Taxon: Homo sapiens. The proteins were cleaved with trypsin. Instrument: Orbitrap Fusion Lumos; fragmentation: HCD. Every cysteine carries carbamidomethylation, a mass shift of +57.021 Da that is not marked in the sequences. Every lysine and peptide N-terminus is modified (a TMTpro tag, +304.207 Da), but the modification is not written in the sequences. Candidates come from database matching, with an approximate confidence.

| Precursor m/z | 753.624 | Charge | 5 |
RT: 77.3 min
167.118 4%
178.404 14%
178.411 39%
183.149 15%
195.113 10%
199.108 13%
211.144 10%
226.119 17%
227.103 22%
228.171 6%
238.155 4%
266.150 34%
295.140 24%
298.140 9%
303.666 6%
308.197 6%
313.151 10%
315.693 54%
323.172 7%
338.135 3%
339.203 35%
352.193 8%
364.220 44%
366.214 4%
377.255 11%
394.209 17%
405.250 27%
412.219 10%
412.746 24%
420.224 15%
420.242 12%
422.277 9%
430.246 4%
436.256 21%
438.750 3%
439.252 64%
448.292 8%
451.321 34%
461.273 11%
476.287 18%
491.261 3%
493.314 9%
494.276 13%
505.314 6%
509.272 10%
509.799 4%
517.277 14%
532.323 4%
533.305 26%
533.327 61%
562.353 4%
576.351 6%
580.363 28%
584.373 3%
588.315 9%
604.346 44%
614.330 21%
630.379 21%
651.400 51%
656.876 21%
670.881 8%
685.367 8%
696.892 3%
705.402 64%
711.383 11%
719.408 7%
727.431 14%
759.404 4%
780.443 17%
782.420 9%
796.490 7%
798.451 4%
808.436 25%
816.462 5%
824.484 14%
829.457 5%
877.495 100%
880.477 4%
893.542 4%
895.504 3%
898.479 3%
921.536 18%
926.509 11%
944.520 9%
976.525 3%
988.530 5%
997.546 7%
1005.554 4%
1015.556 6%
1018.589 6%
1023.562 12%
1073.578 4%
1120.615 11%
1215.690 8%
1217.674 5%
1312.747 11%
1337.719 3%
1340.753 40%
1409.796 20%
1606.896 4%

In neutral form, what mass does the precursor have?
Neutral mass: 3763.084 Da; formula: (m/z − 1.00728) × 5.

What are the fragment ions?
ion	m/z
y1 +K	451.321
y2 +E	580.363
y3 +A	651.400
y4 +E	780.443
y5 +P	877.495
y5++	439.252
y6 +Q	1005.554
y8 +PI	1215.690
y9 +P	1312.747
y9++	656.876
y10 +P	1409.796
y10++	705.402
y12++ +SV	798.451
b1 +D	420.242
b2 +L	533.327
b3 +P	630.379
b4 +P	727.431
b5 +P	824.484
b6 +P	921.536
b7 +P	1018.589
b10 +PPQ	1340.753
y2-H2O	562.353
y5-H2O++	430.246
y6-NH3	988.530
y6-H2O++	494.276
y10-NH3++	696.892
a5	796.490
a6	893.542
int PP-CO	167.118
int LP-CO	183.149
int PP	195.113
int PE-CO	199.108
int LP	211.144
int PQ	226.119
int PE	227.103
int PPA	266.150
int PQS-H2O	295.140
int PEA	298.140
int LPP	308.197
int PQS	313.151
int PPQ	323.172
int PIQ	339.203
int QPPA	394.209
int LPPP	405.250
int PQSV	412.219
int PPPQ	420.224
int PIQP	436.256
int PPAPI	476.287
int PQPPA	491.261
int PQSVP	509.272
int PPPPQ	517.277
int PPPIQ	533.305
int PPQPPA	588.315
int PPAPIQ	604.346
int PPPPPQ	614.330

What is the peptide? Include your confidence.
1. DLPPPPPPPQPPAPIQPQSVPPPIQPEAEK (99%)